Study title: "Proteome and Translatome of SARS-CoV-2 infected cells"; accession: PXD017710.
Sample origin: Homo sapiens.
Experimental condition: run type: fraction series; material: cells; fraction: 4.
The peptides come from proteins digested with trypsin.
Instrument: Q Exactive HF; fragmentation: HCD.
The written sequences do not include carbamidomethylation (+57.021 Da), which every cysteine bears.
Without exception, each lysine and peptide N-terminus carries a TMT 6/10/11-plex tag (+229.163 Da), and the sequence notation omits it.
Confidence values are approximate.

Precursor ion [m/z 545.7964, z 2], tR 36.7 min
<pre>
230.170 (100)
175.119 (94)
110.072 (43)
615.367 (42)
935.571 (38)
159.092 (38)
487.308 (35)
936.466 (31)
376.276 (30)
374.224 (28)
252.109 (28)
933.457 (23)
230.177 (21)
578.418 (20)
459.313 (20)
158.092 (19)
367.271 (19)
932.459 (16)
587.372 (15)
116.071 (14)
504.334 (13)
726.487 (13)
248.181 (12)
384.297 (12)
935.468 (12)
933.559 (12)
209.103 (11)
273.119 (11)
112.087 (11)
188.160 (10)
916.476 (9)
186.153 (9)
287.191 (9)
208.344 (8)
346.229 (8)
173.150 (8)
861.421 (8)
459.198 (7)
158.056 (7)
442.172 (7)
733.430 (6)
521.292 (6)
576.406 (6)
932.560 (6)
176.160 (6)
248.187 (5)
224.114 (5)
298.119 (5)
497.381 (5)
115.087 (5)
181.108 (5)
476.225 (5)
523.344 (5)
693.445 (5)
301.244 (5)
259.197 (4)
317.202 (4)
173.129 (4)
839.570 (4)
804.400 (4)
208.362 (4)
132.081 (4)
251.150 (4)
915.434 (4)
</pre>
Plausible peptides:
#1 GSLQWDR (probable, 95%)
Mods: only the fixed ones
Mass error: +1.1 ppm
Share of listed intensity explained: 46%
Protein match: 5'-nucleotidase domain-containing protein 2 (NT5DC2, Q9H857)
Position in protein: 318-324
Organism: Homo sapiens
Observed mass: 1089.578 Da
Fragment matches:
- 112.087: imm R-NH3
- 158.092: y1-NH3
- 159.092: imm W
- 175.119: y1
- 230.170: intact tag
- 259.197: a1
- 273.119: y2-NH3
- 287.191: b1
- 346.229: a2
- 374.224: b2
- 459.198: y3-NH3
- 459.313: a3
- 476.225: y3
- 487.308: b3
- 587.372: a4
- 615.367: b4
- 804.400: y6
- 916.476: b6